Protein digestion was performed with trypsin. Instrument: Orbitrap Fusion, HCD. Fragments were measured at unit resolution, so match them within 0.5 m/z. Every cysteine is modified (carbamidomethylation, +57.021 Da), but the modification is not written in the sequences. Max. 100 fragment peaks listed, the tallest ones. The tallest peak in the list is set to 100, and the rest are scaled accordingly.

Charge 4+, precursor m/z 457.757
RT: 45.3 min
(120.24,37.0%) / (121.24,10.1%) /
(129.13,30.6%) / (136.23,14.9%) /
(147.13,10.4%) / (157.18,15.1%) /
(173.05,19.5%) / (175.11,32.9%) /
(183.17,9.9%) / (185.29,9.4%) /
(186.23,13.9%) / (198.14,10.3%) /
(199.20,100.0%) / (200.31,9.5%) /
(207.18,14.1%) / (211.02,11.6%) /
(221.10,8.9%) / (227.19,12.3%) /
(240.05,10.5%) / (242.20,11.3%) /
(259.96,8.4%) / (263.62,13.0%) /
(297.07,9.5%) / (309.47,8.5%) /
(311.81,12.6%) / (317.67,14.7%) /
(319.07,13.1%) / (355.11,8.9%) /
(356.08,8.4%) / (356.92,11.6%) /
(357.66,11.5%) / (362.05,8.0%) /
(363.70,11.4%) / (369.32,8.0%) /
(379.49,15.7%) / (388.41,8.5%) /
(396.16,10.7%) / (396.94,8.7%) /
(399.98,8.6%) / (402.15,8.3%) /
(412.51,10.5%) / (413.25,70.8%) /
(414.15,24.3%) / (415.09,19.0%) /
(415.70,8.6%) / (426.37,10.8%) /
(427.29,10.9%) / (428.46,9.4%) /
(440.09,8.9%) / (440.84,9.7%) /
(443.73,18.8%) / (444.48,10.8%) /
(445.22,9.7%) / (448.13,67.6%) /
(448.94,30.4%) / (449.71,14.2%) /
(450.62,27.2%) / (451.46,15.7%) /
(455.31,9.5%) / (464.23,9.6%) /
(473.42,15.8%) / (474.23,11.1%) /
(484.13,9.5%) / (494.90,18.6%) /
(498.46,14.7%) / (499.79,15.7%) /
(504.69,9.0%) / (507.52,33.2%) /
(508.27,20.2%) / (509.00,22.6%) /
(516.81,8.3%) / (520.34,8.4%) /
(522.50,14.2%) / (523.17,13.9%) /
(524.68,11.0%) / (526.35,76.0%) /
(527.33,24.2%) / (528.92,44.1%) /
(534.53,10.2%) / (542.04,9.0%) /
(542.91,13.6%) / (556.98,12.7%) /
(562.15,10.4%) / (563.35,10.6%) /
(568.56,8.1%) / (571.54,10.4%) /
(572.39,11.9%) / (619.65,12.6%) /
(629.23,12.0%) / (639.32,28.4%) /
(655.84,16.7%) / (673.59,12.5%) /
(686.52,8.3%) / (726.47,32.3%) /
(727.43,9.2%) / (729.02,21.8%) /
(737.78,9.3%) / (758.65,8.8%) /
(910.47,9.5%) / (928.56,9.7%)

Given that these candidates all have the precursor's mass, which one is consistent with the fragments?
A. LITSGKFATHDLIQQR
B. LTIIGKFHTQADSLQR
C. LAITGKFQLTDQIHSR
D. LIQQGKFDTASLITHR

D, peptide LIQQGKFDTASLITHR. b and y ions matched to peaks: 9 for A, 9 for B, 8 for C and 19 for D.

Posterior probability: 99%
Ions assigned:
120.24 → imm(F)
175.11 → y1
199.20 → a2
227.19 → b2
413.25 → y3
414.15 → y3 isotope
507.52 → y9^2
526.35 → y4
527.33 → y4 isotope
673.59 → y12^2
726.47 → y6
727.43 → y6 isotope